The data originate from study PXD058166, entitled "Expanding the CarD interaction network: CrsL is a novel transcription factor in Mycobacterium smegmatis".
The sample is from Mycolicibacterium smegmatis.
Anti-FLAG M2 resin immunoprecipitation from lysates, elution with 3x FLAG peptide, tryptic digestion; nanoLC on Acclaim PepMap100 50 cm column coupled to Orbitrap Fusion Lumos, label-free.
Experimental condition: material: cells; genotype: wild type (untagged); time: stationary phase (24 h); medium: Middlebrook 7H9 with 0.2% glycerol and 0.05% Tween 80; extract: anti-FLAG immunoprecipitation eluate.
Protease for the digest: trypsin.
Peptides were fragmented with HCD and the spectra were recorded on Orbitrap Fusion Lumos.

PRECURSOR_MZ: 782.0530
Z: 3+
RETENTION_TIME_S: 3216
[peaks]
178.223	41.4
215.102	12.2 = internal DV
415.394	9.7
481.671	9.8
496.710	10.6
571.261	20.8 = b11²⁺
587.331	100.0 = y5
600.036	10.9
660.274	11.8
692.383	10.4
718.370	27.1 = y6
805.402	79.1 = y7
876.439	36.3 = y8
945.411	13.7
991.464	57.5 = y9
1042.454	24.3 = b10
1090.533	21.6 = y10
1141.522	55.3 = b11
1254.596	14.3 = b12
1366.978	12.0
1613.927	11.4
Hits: {"GISNFHSPSDVIVDASMPAMIR": 0.90}
Modifications: none | Calculated monoisotopic mass: 2343.1351 Da | Error: +0.9 ppm | Matched intensity: 76% | Backbone bonds with an ion: 8 of 21 | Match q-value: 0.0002 | Protein: Isocitrate dehydrogenase [NADP] (MSMEG_1654, A0QSZ3) | Position in protein: 339-360 | Taxon: Mycolicibacterium smegmatis | Measured neutral mass: 2343.137 Da | Order not fixed by the main ion series: G1-D10, P18-R22